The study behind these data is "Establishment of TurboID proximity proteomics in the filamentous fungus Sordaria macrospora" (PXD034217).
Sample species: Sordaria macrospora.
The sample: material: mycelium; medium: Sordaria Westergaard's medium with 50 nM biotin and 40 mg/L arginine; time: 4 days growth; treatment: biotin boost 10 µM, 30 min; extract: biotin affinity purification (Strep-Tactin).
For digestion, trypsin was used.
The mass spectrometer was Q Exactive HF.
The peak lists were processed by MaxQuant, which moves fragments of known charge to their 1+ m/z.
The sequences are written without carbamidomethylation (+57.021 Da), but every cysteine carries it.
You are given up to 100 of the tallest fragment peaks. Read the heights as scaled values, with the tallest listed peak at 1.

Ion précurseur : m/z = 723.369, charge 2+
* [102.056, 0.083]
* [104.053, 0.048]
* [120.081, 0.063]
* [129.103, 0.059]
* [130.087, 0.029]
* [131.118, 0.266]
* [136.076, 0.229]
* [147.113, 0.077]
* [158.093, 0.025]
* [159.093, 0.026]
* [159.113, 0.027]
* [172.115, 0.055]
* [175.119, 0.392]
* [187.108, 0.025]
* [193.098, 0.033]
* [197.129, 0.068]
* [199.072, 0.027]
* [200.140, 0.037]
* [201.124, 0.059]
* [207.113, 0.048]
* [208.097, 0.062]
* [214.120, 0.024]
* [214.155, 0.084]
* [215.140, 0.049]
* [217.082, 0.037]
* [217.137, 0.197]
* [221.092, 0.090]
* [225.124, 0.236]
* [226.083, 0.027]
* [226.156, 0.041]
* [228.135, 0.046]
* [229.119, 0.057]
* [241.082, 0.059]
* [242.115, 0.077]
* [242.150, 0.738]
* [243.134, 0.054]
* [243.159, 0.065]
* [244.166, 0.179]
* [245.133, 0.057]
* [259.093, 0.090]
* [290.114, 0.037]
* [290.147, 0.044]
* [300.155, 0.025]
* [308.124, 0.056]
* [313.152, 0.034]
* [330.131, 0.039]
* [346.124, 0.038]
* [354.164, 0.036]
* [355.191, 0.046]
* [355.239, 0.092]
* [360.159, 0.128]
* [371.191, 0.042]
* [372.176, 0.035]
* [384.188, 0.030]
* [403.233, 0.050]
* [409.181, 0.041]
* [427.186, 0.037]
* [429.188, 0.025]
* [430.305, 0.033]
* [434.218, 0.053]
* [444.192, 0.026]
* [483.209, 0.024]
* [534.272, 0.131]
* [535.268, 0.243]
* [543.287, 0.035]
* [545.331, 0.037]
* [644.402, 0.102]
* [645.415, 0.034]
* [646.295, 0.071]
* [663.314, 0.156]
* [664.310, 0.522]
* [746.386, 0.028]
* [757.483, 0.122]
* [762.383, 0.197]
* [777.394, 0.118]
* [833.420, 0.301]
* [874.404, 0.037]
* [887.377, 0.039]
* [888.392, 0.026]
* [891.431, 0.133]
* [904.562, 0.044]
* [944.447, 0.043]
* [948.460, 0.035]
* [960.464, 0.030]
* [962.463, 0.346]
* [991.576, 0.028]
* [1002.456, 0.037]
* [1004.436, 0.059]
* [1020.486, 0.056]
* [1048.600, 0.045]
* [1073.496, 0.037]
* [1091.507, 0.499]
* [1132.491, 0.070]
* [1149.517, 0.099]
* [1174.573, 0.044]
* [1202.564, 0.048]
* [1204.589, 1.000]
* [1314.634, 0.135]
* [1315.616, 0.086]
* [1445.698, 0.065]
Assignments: 102.056 [imm. E]; 104.053 [imm. M]; 158.093 [y1-NH3]; 175.119 [y1]; 201.124 [int VE-CO]; 214.155 [a2]; 215.140 [int LE-CO]; 217.137 [int MI-CO]; 225.124 [b2-NH3]; 229.119 [int VE]; 241.082 [int EE-H2O]; 242.150 [b2]; 243.134 [int LE]; 245.133 [int MI]; 259.093 [int EE]; 290.147 [y2]; 300.155 [int EAV]; 330.131 [int EEA]; 354.164 [int LEE-H2O]; 355.239 [b3]; 360.159 [int VEM]; 371.191 [int QLE]; 372.176 [int LEE]; 403.233 [y3]; 534.272 [y4]; 663.314 [y5]; 762.383 [y6]; 833.420 [y7]; 944.447 [y8-H2O]; 962.463 [y8]; 1073.496 [y9-H2O]; 1091.507 [y9]; 1204.589 [y10]; 1314.634 [y11-H2O]; 1315.616 [y11-NH3]
Hits:
* IQLEEAVEMIDR, 0.99
Formula: C61H104N16O22S | Intensity explained: 56% | Cleavages seen: 10 of 11 | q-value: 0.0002 | Neutral mass: 1444.723 Da | Stretches of unproven order: I1-Q2